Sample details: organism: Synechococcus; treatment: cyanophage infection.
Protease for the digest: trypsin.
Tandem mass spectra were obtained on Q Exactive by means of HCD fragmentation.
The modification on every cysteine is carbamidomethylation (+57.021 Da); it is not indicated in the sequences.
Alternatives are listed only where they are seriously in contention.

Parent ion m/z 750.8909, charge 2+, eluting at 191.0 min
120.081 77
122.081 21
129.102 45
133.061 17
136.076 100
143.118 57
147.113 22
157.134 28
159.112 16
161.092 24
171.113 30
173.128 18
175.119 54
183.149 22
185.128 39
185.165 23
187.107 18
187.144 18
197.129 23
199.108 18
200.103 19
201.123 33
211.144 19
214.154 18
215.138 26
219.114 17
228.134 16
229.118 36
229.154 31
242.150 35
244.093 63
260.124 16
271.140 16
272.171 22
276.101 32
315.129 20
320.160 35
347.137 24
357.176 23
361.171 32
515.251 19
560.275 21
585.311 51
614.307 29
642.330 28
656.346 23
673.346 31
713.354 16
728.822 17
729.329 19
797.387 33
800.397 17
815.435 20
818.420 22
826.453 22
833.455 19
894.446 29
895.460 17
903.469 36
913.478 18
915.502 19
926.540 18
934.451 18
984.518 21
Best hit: IAPTLCGLSALDQAA, probability 85%
PTMs: only the fixed ones; Mass error: +1.2 ppm; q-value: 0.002; Residues whose order the peaks leave open: I1-A2, P3-C6, L11-Q13
Labelled peaks:
120.081 77 unknown
122.081 21 unknown
129.102 45 unknown
133.061 17 unknown
136.076 100 unknown
143.118 57 unknown
147.113 22 unknown
157.134 28 a2+
159.112 16 unknown
161.092 24 y2+
171.113 30 unknown
173.128 18 unknown
175.119 54 unknown
183.149 22 unknown
185.128 39 b2+
185.165 23 unknown
187.107 18 unknown
187.144 18 unknown
197.129 23 unknown
199.108 18 unknown
200.103 19 unknown
201.123 33 unknown
211.144 19 unknown
214.154 18 unknown
215.138 26 unknown
219.114 17 unknown
228.134 16 unknown
229.118 36 unknown
229.154 31 unknown
242.150 35 unknown
244.093 63 unknown
260.124 16 unknown
271.140 16 y3-H2O+
272.171 22 unknown
276.101 32 unknown
315.129 20 unknown
320.160 35 unknown
347.137 24 unknown
357.176 23 unknown
361.171 32 unknown
515.251 19 unknown
560.275 21 unknown
585.311 51 unknown
614.307 29 unknown
642.330 28 unknown
656.346 23 b6+
673.346 31 unknown
713.354 16 b7+
728.822 17 unknown
729.329 19 unknown
797.387 33 unknown
800.397 17 unknown
815.435 20 unknown
818.420 22 unknown
826.453 22 b8+
833.455 19 unknown
894.446 29 unknown
895.460 17 b9-H2O+
903.469 36 unknown
913.478 18 b9+
915.502 19 unknown
926.540 18 unknown
934.451 18 unknown
984.518 21 b10+